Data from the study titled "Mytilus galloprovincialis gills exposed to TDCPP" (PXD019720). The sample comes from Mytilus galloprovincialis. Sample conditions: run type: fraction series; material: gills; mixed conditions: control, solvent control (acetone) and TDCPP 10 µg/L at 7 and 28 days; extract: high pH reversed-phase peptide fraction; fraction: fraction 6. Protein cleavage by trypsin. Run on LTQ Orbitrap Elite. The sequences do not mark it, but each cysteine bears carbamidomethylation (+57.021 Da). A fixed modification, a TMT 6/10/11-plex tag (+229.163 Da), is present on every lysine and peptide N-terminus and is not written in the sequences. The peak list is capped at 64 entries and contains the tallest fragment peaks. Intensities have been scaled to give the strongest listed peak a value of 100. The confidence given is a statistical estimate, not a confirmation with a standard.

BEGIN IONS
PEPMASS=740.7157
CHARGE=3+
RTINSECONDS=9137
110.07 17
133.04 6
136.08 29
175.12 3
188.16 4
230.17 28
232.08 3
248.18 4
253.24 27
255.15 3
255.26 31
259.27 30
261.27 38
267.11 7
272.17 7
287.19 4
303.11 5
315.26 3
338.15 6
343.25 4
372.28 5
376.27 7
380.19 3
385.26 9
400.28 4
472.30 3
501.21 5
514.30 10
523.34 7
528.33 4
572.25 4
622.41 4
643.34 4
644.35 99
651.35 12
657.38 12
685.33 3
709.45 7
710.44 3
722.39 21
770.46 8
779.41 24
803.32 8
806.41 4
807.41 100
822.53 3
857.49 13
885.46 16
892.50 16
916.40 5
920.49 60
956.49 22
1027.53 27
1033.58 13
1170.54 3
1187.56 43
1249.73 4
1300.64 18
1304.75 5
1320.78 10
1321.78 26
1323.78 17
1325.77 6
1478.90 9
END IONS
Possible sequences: {"IEGDYIICAAYAHELPR": "almost certain, 99%"}
Theoretical neutral mass: 2219.1248 Da; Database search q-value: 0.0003; Precursor neutral mass: 2219.125 Da; Order not fixed by the main ion series: G3-D4
Annotation: y1 175.12; y2 272.17; y3 385.26; y4 514.30; y5 651.35; y6 722.39; y7 885.46; y8 956.49; y9 1027.53; y10 1187.56; y11 1300.64; b1 343.25; b2 472.30; b4 644.35; b5 807.41; b6 920.49; b7 1033.58; y2-NH3 255.15; y10-NH3 1170.54; a1 315.26; a5 779.41; a6 892.50; internal CA 232.08; internal HE 267.11; internal CAA 303.11; internal AHE 338.15; internal HEL 380.19; internal YAHE 501.21; immonium H 110.07; immonium C(cam) 133.04; immonium Y 136.08; cleaved tag 230.17